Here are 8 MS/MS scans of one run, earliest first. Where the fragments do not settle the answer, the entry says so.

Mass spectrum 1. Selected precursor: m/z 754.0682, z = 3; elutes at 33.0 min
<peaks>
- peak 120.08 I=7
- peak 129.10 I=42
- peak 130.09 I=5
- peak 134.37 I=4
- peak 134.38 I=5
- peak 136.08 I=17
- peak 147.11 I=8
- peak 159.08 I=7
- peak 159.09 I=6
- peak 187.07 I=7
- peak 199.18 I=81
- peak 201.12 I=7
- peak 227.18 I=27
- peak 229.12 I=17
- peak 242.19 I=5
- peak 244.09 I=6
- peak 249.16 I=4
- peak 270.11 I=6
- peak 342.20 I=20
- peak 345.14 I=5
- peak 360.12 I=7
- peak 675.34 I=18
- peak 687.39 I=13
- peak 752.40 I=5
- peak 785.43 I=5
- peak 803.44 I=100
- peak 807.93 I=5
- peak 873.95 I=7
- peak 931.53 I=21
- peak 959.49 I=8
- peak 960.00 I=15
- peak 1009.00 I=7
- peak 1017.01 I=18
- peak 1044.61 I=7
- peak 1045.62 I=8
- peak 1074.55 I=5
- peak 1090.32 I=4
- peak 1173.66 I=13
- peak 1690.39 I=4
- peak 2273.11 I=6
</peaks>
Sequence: ILDATDQESLELKPTSRAGSK via the M+1 peak - 90%
Modified residues: none
Theoretical neutral mass: 2258.1754 Da
Explained intensity: 79%
Backbone bonds with an ion: 8 of 20
Order not shown by the fragments: A4-E8, S9-L10, P14-S20
Peak annotations:
147.11	y1 +K
803.44	y8
931.53	y9 +K
1044.61	y10 +L
1173.66	y11 +E
687.39	y13²⁺ +SL
959.49	y18²⁺
1017.01	y19²⁺ +D
227.18	b2 +IL
342.20	b3 +D
129.10	y1-H2O
130.09	y1-NH3
785.43	y8-H2O
199.18	a2
159.08	int DA-CO
187.07	int DA
201.12	int SL
229.12	int LD
242.19	int LK
244.09	int DQ
345.14	int TDQ
960.00	y18²⁺+i
1045.62	y10+i

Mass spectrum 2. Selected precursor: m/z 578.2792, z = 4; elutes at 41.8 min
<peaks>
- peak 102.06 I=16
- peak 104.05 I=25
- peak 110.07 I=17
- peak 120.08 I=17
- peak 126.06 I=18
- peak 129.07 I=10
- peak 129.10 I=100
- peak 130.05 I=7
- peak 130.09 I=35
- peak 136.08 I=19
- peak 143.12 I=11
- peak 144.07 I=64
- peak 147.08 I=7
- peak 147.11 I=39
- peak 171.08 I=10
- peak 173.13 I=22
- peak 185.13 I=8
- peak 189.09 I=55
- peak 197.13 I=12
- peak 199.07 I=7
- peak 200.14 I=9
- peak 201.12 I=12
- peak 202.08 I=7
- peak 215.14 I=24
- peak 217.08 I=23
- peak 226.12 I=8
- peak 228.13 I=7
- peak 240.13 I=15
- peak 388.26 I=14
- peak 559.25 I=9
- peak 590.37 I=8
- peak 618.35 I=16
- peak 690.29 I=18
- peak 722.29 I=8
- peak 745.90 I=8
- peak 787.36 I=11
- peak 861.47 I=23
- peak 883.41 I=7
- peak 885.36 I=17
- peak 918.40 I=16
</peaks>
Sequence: DTMARSEDLDNSIDKTEAGIK via the M+1 peak - 90%
Modified residues: none
Theoretical neutral mass: 2308.0853 Da
Explained intensity: 47%
Backbone bonds with an ion: 5 of 20
Organism: Mus musculus
Order not shown by the fragments: D1-T2, M3-I13, D14-K15, T16-E17, A18-I20
Peak annotations:
147.11	y1 +K
388.26	y4 +AGI
618.35	y6 +TE
861.47	y8 +DK
217.08	b2 +DT
129.10	y1-H2O
130.09	y1-NH3
199.07	b2-H2O
189.09	a2
102.06	immonium E
104.05	immonium M

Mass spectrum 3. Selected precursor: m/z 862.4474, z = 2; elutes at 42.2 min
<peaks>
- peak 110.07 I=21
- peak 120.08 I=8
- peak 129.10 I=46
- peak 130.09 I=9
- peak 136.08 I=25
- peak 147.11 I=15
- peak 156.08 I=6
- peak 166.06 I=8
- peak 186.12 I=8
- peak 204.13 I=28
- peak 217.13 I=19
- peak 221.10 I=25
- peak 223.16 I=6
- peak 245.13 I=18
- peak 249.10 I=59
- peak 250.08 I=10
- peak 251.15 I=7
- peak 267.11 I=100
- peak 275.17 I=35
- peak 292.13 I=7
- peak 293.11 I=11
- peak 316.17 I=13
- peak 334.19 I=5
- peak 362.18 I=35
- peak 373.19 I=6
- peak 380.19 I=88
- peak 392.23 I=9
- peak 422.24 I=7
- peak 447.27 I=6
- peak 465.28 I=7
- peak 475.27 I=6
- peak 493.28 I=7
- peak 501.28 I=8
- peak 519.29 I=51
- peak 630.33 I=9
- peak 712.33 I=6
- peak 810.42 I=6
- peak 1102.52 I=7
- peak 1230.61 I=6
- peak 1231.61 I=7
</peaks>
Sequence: EHLLKYEYQPFAGK via the M+1 peak - 99%
Modified residues: none
Theoretical neutral mass: 1721.8777 Da
Explained intensity: 89%
Backbone bonds with an ion: 10 of 13
Organism: Mus musculus
Order not shown by the fragments: E1-H2, Y6-E7, Y8-Q9
Peak annotations:
147.11	y1 +K
204.13	y2 +G
275.17	y3 +A
422.24	y4 +F
519.29	y5 +P
810.42	y7 +YQ
1102.52	y9 +YE
1230.61	y10 +K
267.11	b2 +EH
380.19	b3 +L
493.28	b4 +L
129.10	y1-H2O
130.09	y1-NH3
186.12	y2-H2O
630.33	y6-NH3
249.10	b2-H2O
362.18	b3-H2O
475.27	b4-H2O
465.28	a4
217.13	int PF-CO
223.16	int HL-CO
245.13	int PF
251.15	int HL
292.13	int YQ
293.11	int YE
316.17	int PFA
373.19	int QPF
110.07	immonium H
120.08	immonium F
136.08	immonium Y
1231.61	y10+i

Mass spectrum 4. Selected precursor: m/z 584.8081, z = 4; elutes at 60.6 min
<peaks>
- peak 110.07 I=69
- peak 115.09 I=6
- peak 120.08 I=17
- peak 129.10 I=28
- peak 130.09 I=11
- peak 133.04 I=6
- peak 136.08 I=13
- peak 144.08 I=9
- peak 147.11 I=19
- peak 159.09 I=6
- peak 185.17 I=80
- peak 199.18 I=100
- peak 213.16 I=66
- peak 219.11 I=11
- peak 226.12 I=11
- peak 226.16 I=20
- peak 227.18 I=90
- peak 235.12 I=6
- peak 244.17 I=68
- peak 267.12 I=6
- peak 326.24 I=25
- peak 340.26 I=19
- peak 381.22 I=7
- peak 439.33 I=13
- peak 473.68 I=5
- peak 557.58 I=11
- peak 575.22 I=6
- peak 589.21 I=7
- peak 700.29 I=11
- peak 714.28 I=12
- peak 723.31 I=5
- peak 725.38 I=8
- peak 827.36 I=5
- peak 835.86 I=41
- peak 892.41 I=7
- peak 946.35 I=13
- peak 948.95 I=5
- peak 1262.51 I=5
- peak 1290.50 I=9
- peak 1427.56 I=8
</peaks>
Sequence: VLILIIPQC[+57.0215]REC[+57.0215]DAC[+57.0215]LHPK via the M+1 peak - 99%
Modified residues: carbamidomethylation on C9, carbamidomethylation on C12 and carbamidomethylation on C15
Theoretical neutral mass: 2334.2010 Da
Explained intensity: 83%
Backbone bonds with an ion: 10 of 18
Organism: Mus musculus
Order not shown by the fragments: V1-L2, P7-Q8, C9-D13, A14-L16
Peak annotations:
147.11	y1 +K
244.17	y2 +P
381.22	y3 +H
725.38	y6 +AC[+57.0215]L
723.31	y11²⁺
835.86	y13²⁺ +PQ
557.58	y13³⁺
892.41	y14²⁺ +I
948.95	y15²⁺ +I
213.16	b2 +VL
326.24	b3 +I
439.33	b4 +L
129.10	y1-H2O
130.09	y1-NH3
226.16	y2-H2O
827.36	y13-NH3²⁺
185.17	a2
199.18	int LI-CO
226.12	int PQ
227.18	int LI
235.12	int HP
340.26	int LIL
110.07	immonium H
133.04	immonium C(cam)

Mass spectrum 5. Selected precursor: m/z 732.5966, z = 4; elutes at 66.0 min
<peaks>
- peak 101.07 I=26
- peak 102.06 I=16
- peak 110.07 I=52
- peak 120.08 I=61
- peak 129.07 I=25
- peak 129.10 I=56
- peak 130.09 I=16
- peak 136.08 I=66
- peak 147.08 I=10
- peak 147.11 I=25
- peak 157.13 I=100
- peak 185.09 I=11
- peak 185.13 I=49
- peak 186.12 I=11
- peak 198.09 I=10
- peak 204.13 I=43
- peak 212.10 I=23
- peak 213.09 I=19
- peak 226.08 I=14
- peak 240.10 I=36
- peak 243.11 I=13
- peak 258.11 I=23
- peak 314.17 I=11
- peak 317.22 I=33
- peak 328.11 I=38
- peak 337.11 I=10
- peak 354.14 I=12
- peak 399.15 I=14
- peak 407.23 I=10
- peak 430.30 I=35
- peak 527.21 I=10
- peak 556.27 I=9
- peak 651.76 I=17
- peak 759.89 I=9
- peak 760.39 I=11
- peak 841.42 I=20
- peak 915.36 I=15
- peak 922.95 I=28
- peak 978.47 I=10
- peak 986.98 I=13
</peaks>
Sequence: ALEQNPDDAQYYC[+57.0215]QRAYC[+57.0215]HILLGK via the M+1 peak - 90%
Modified residues: carbamidomethylation on C13 and carbamidomethylation on C18
Theoretical neutral mass: 2925.3538 Da
Explained intensity: 82%
Backbone bonds with an ion: 11 of 23
Organism: Mus musculus
Order not shown by the fragments: A1-L2, Q4-N5, P6-A9, C13-I20
Peak annotations:
147.11	y1 +K
204.13	y2 +G
317.22	y3 +L
430.30	y4 +L
759.89	y12²⁺
841.42	y13²⁺ +Y
922.95	y14²⁺ +Y
986.98	y15²⁺ +Q
185.13	b2 +AL
314.17	b3 +E
556.27	b5 +QN
129.10	y1-H2O
130.09	y1-NH3
186.12	y2-H2O
978.47	y15-NH3²⁺
157.13	a2
185.09	int PD-CO
212.10	int NP
213.09	int PD
240.10	int EQ-H2O
243.11	int QN
258.11	int EQ
328.11	int PDD
399.15	int PDDA
527.21	int PDDAQ
101.07	immonium Q
102.06	immonium E
110.07	immonium H
136.08	immonium Y
760.39	y12²⁺+i

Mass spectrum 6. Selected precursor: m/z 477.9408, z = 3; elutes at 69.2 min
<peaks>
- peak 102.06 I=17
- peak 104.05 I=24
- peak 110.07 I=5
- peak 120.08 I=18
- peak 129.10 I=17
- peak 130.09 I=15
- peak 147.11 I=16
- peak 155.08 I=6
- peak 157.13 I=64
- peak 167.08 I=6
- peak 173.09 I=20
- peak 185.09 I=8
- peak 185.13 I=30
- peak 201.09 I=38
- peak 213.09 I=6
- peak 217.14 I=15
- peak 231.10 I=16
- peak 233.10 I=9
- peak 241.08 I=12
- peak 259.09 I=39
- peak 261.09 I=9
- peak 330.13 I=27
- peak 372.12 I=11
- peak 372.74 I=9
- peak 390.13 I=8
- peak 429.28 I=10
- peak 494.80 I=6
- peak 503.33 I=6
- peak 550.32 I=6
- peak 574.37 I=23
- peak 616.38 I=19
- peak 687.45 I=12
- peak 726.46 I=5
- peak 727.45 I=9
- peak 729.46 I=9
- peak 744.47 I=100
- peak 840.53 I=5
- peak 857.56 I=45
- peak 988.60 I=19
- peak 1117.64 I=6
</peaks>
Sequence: LAEEMLGLARSLK via the M+1 peak - 99%
Modified residues: none
Theoretical neutral mass: 1429.7963 Da
Explained intensity: 87%
Backbone bonds with an ion: 9 of 12
Organism: Mus musculus
Order not shown by the fragments: L1-A2, R10-L12
Peak annotations:
147.11	y1 +K
503.33	y4 +RSL
574.37	y5 +A
687.45	y6 +L
744.47	y7 +G
372.74	y7²⁺
857.56	y8 +L
429.28	y8²⁺
988.60	y9 +M
494.80	y9²⁺
1117.64	y10 +E
185.13	b2 +LA
129.10	y1-H2O
130.09	y1-NH3
726.46	y7-H2O
727.45	y7-NH3
840.53	y8-NH3
550.32	y10-H2O²⁺
157.13	a2
173.09	int AE-CO
201.09	int AE
231.10	int EE-CO
233.10	int EM-CO
241.08	int EE-H2O
259.09	int EE
261.09	int EM
330.13	int AEE
372.12	int EEM-H2O
390.13	int EEM
102.06	immonium E
104.05	immonium M

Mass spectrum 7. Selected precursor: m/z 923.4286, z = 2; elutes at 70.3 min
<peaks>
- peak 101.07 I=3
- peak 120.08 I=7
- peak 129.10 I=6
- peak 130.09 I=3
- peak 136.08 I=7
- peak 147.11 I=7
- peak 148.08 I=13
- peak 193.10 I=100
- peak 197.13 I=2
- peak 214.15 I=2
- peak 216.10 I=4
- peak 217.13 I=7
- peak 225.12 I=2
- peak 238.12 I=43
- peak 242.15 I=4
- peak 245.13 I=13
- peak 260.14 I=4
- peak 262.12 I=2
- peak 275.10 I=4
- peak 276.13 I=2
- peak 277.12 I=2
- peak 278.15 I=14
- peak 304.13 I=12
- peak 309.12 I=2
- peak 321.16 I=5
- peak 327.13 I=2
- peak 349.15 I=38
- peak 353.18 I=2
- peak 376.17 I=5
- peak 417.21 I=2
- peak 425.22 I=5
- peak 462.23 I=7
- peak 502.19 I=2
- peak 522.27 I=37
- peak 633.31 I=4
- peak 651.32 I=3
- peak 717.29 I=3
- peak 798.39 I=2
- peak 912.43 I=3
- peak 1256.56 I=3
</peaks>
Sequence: [+57.0215]-YQLQSQENFEPFMK - 75%
Peak annotations:
147.11	y1 +K
278.15	y2 +M
425.22	y3 +F
522.27	y4 +P
651.32	y5 +E
798.39	y6 +F
912.43	y7 +N
1256.56	y10 +SQE
349.15	b2 +[+57.0215]-YQ
462.23	b3 +L
129.10	y1-H2O
130.09	y1-NH3
260.14	y2-H2O
633.31	y5-H2O
193.10	a1
321.16	a2
214.15	int QL-CO
216.10	int QS
217.13	int PF-CO
242.15	int QL
245.13	int PF
262.12	int NF
277.12	int FE
376.17	int PFM
101.07	immonium Q
120.08	immonium F
136.08	immonium Y

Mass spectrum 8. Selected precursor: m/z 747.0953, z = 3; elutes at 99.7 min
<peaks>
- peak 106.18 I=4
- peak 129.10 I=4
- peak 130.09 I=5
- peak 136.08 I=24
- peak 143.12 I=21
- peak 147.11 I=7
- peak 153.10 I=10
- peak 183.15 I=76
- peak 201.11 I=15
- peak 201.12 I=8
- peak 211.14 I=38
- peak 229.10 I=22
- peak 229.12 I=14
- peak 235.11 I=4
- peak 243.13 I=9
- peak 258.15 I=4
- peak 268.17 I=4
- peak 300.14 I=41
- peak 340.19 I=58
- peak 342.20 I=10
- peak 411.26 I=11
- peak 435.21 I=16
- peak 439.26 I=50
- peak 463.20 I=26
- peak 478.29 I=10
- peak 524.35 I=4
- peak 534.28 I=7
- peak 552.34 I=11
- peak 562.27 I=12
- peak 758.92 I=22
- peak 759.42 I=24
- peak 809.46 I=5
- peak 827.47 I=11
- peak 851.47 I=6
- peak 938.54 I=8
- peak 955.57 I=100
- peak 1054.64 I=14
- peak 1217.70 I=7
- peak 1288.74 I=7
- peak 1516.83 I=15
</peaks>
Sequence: GIPIEVIPMAYVPVSRAVAQK via the M+1 peak - 90%
Modified residues: none
Theoretical neutral mass: 2237.2606 Da
Explained intensity: 67%
Backbone bonds with an ion: 7 of 20
Organism: Mus musculus
Order not shown by the fragments: G1-P3, I4-I7, P8-M9, P13-Q20
Peak annotations:
147.11	y1 +K
955.57	y9
478.29	y9²⁺
1054.64	y10 +V
1217.70	y11 +Y
1288.74	y12 +A
1516.83	y14 +PM
758.92	y14²⁺
268.17	b3 +GIP
129.10	y1-H2O
130.09	y1-NH3
258.15	y2-NH3
938.54	y9-NH3
153.10	b2-H2O
143.12	a2
300.14	int PMA
340.19	int PIE
342.20	int IEV
439.26	int PIEV
463.20	int PMAY
552.34	int PIEVI
562.27	int PMAYV
136.08	immonium Y
759.42	y14²⁺+i

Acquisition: organism=Mus musculus. The sample: fraction: SAX fraction pH 3. The sample was digested using trypsin. Fragmentation by HCD.